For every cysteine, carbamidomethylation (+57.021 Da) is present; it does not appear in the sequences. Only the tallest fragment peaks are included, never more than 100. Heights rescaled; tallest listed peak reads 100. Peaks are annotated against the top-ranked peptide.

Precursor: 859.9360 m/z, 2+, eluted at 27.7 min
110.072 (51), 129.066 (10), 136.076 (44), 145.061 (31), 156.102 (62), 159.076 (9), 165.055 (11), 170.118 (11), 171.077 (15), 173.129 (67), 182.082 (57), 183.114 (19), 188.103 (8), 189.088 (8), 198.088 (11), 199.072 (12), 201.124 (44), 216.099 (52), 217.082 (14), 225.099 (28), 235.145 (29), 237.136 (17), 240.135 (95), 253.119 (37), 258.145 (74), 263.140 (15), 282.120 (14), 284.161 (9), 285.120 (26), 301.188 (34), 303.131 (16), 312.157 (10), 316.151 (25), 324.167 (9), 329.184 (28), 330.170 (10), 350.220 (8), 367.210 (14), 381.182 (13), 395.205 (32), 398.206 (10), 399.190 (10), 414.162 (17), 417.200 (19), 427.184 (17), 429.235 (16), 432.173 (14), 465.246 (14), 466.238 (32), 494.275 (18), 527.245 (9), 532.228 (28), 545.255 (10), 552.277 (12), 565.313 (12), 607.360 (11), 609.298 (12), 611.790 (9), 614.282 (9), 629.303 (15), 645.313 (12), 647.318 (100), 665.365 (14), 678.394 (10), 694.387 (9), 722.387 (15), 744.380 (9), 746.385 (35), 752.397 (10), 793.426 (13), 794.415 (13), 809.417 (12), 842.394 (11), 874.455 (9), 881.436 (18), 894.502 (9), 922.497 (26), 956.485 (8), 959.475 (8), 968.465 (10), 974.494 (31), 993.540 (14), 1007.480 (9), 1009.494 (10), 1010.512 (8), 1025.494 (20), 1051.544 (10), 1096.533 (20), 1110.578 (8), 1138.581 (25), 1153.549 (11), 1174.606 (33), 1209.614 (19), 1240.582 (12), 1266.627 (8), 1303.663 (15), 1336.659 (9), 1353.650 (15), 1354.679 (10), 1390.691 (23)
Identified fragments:
y(1) +Y: 182.082
y(2) +A: 253.119
y(6): 647.318
y(7) +V: 746.385
y(9) +DI: 974.494
y(10) +K(+72.02): 1174.606
y(11) +E: 1303.663
y(12) +S: 1390.691
b(2) +IS: 201.124
b(3) +G: 258.145
b(4) +A: 329.184
b(6) +SE: 545.255
b(11): 1209.614
b(13) +SG: 1353.650
y(6)-H2O: 629.303
y(9)-H2O: 956.485
b(2)-H2O: 183.114
b(3)-H2O: 240.135
b(5)-H2O: 398.206
b(6)-H2O: 527.245
b(8)-H2O: 842.394
a(2): 173.129
a(4): 301.188
internal GA: 129.066
internal SG: 145.061
internal AS: 159.076
internal SE-CO: 189.088
internal SGA-H2O: 198.088
internal SE-H2O: 199.072
internal SGA: 216.099
internal SE: 217.082
internal HS: 225.099
internal VH: 237.136
internal HSG: 282.120
internal SGAS: 303.131
internal EK(+72.02)-H2O: 312.157
internal K(+72.02)D: 316.151
internal VHS: 324.167
internal EK(+72.02): 330.170
internal IVH: 350.220
internal HSGL: 395.205
internal SEK(+72.02)-H2O: 399.190
internal SEK(+72.02): 417.200
internal K(+72.02)DI: 429.235
internal DIVH: 465.246
internal SEK(+72.02)D: 532.228
immonium H: 110.072
immonium Y: 136.076
Putative peptide: ISGASEK(+72.02)DIVHSGLAY
Certainty: 0.90
PTMs: lactylation on K7
Elemental formula: C75H119N19O27
Calculated mass: 1717.8523 Da
Mass error: +3.0 ppm
Intensity explained: 63%
Bonds covered: 12 of 15
Protein match: Glutamate dehydrogenase 1, mitochondrial (Glud1, P26443)
Residues: 497-512
Organism: Mus musculus
Neutral mass: 1717.857 Da
Cleavage: one end was not made by the enzyme
Order taken from the database: I1-S2, D8-I9, S12-G13

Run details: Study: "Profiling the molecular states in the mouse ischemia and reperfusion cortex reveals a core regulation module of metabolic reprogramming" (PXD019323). Species of origin: Mus musculus. Digestion was done with trypsin. Which instrument and fragmentation? Q Exactive Plus and HCD.